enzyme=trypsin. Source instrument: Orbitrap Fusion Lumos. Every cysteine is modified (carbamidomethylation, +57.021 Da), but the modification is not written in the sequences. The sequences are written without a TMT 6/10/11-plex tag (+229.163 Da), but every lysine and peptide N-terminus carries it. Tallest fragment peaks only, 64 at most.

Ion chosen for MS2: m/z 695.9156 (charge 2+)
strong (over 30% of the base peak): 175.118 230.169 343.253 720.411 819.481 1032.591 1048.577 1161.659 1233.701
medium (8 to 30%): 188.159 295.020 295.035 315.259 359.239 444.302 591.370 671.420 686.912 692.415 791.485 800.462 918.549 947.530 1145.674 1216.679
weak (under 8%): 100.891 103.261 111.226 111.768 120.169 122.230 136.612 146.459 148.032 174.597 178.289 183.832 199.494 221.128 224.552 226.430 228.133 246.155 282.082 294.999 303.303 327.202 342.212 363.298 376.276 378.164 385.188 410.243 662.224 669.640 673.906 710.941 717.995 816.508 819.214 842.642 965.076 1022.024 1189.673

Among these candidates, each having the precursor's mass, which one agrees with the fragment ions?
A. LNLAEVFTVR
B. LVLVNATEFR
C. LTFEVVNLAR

Choice C, LTFEVVNLAR. b and y ions matched: 3 for A, 3 for B and 15 for C.

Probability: 99%
Assigned peaks:
- y1+, 175.118
- internal NL, 228.133
- intact tag, 230.169
- y2+, 246.155
- a1+, 315.259
- internal VNL, 327.202
- y3-NH3+, 342.212
- b1+, 343.253
- y3+, 359.239
- internal TFE, 378.164
- b2+, 444.302
- b3+, 591.370
- y6+, 671.420
- parent-H2O++, 686.912
- a4+, 692.415
- b4+, 720.411
- a5+, 791.485
- y7+, 800.462
- b5+, 819.481
- b6+, 918.549
- y8+, 947.530
- b7+, 1032.591
- y9+, 1048.577
- b8+, 1145.674